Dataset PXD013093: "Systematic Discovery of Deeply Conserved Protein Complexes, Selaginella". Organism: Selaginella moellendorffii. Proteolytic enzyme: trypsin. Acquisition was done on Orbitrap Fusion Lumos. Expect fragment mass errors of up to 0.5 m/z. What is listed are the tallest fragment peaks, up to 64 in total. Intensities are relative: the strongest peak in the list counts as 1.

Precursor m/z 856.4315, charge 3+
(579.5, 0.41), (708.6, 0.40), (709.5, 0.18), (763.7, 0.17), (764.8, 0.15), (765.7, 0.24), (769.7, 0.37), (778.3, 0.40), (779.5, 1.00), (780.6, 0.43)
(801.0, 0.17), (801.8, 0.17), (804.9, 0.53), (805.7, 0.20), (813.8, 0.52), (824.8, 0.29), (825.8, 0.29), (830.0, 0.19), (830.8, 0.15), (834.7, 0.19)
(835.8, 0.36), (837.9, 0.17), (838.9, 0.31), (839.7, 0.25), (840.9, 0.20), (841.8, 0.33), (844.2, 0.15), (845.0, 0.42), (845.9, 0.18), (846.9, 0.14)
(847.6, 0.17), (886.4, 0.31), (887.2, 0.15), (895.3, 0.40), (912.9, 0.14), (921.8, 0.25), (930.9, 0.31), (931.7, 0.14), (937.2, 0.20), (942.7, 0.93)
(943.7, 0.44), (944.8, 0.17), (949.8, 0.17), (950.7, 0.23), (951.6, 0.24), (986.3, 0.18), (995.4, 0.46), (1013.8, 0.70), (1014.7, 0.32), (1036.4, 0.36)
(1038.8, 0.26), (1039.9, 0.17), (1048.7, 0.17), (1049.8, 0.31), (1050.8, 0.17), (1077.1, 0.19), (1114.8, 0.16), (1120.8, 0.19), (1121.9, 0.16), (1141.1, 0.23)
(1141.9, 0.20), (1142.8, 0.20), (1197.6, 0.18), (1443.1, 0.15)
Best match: GKTPITQQLAGESNEAYAEYQLR (prob. 99%)
PTMs: none
Theoretical neutral mass: 2566.2663 Da
Precursor mass error: +2.5 ppm
Share of listed intensity explained: 50%
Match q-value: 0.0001
Precursor neutral mass: 2566.273 Da
Order not fixed by the main ion series: K2-I5, T6-L9, G11-E15, Y20-R23
Peak assignments: 779.5 (y6), 942.7 (y7), 1013.8 (y8), 813.8 (b16++), 995.4 (b19++), 943.7 (y7 M+1), 780.6 (y6 M+1), 579.5 (y4), 778.3 (b15++), 708.6 (y5), 895.3 (b17++), 1036.4 (y18++), 1014.7 (y8 M+1), 930.9 (b18++), 1038.8 (b10), 921.8 (y16++ or b18-H2O++), 765.7 (y13++), 950.7 (b9-NH3), 709.5 (y5 M+1), 837.9 (y22+++), 1039.9 (b10 M+1), 949.8 (b9-H2O), 801.0 (y14++)